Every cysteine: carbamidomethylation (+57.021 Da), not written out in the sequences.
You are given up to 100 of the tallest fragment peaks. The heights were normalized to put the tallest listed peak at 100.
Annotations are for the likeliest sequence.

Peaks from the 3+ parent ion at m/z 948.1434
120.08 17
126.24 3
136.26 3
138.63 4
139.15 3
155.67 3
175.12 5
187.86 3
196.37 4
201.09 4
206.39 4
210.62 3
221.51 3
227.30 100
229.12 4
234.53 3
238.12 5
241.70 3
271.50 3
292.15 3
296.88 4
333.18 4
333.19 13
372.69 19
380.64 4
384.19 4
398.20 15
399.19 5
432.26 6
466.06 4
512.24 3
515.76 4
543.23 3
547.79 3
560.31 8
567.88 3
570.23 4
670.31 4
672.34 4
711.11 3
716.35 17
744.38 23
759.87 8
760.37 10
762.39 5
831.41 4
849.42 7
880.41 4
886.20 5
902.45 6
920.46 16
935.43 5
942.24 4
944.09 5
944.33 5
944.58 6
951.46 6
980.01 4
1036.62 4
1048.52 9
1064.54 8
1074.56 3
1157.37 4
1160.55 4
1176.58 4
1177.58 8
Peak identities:
m/z 175.12: y1 +R
m/z 333.19: y3 +SA
m/z 432.26: y4 +V
m/z 560.31: y5 +Q
m/z 762.39: y6 +W(+15.99)
m/z 849.42: y7 +S
m/z 920.46: y8 +A
m/z 1048.52: y9 +Q
m/z 1176.58: y10 +Q
m/z 716.35: y13(2+) +PSA
m/z 759.87: y14(2+) +S
m/z 1177.58: y21(2+)
m/z 229.12: b2 +ID
m/z 880.41: b7
m/z 951.46: b8 +A
m/z 1064.54: b9 +L
m/z 744.38: y6-18
m/z 372.69: y6-18(2+)
m/z 831.41: y7-18
m/z 902.45: y8-18
m/z 515.76: y9-18(2+)
m/z 384.19: internal PSAQ
m/z 120.08: imm F
m/z 760.37: y14(2+) 13C
Rank 1: IDFLNNYALFLSPSAQQASW(+15.99)QVSAR (confidence 0.90)
Monoisotopic mass: 2841.4086 Da | Error: -0.1 ppm | Matched intensity: 44% | Bonds covered: 16 of 24 | Source protein: Apolipoprotein B-100 (APOB, P04114) | Species: Homo sapiens | Neutral mass: 2841.408 Da | Order taken from the database: I1-D2, F3-L4, N5-Y7, F10-L11, P13-A15, S23-A24

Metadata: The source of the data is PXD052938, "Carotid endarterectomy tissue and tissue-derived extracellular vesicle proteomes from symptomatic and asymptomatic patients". The origin of the sample is Homo sapiens. Peptides were produced with trypsin as the protease. These are HCD spectra acquired on Orbitrap Exploris 480.